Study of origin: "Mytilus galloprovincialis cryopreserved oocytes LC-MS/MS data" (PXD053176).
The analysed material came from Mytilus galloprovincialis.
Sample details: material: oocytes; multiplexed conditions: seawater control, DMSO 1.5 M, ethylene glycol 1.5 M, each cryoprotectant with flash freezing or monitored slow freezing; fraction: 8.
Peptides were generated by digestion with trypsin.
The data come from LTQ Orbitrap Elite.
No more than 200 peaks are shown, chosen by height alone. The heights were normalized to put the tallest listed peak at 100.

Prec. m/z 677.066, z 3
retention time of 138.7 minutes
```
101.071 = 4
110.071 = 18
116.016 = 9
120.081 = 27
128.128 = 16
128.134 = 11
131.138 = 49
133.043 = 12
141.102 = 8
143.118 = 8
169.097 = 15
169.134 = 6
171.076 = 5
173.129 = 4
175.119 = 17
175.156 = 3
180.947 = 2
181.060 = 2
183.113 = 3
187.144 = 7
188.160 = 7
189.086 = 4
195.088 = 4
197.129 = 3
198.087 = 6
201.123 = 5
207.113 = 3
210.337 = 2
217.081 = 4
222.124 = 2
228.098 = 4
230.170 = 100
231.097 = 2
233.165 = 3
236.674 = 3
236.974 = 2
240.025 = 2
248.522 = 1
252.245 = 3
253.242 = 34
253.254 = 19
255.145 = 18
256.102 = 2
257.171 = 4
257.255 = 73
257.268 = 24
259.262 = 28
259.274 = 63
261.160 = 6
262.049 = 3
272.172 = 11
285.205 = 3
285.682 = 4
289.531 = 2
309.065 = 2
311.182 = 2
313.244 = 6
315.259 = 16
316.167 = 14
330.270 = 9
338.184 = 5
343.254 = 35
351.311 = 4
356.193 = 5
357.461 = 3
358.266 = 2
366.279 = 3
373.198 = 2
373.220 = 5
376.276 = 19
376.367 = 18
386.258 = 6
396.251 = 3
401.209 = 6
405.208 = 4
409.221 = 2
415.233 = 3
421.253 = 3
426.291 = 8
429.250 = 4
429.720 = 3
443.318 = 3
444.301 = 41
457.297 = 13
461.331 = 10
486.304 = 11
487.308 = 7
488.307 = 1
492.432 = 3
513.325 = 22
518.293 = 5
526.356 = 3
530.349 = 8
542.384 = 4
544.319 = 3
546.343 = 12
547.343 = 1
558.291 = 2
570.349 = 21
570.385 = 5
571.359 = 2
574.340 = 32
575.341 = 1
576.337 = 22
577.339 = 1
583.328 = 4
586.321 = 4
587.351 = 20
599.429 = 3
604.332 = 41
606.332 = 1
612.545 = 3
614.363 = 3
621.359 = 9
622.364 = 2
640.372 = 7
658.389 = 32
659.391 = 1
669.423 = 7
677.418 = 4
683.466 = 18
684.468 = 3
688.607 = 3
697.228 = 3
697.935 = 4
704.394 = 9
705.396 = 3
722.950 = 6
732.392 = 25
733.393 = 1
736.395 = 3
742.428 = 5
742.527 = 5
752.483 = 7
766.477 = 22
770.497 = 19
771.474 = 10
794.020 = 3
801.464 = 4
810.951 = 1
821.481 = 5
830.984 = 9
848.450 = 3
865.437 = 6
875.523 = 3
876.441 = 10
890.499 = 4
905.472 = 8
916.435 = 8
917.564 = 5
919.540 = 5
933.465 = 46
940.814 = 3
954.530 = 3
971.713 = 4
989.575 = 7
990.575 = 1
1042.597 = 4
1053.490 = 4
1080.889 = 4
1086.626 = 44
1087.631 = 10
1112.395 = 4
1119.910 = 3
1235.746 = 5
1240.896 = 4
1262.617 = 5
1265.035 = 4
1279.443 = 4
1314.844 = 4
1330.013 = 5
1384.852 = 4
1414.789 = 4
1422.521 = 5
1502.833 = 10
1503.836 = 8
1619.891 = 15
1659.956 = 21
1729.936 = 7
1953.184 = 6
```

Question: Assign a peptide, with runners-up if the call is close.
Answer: [TMT6plex]-INLLSFTGSTPVGHK[TMT6plex] (confidence 99%)

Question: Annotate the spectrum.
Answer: 110.071 -> immonium H, 120.081 -> immonium F, 128.128 -> reporter, 128.134 -> reporter, 131.138 -> reporter, 230.170 -> cleaved tag, 257.171 -> y2++, 285.682 -> y3++, 315.259 -> a1, 343.254 -> b1, 358.266 -> y1-H2O, 376.276 -> y1, 457.297 -> b2, 542.384 -> a3, 570.385 -> b3, 669.423 -> y4, 683.466 -> b4, 684.468 -> b4 M+1, 752.483 -> b5-H2O, 766.477 -> y5, 770.497 -> b5, 917.564 -> b6
Another precursor seems to contribute: [TMT6plex]-ITC[Carbamidomethyl]QSGGISEK[TMT6plex]PAFLATLTPR, charge 4, m/z 677.13; its peaks: 175.119 -> y1, 272.172 -> y2, 373.220 -> y3, 444.301 -> b2, 486.304 -> y4, 587.351 -> y5, 604.332 -> b3, 658.389 -> y6, 732.392 -> b4, 771.474 -> y7, 876.441 -> b6, 933.465 -> b7, 989.575 -> y9, 1086.626 -> y10, 1262.617 -> b10, 1619.891 -> b11, 1659.956 -> y13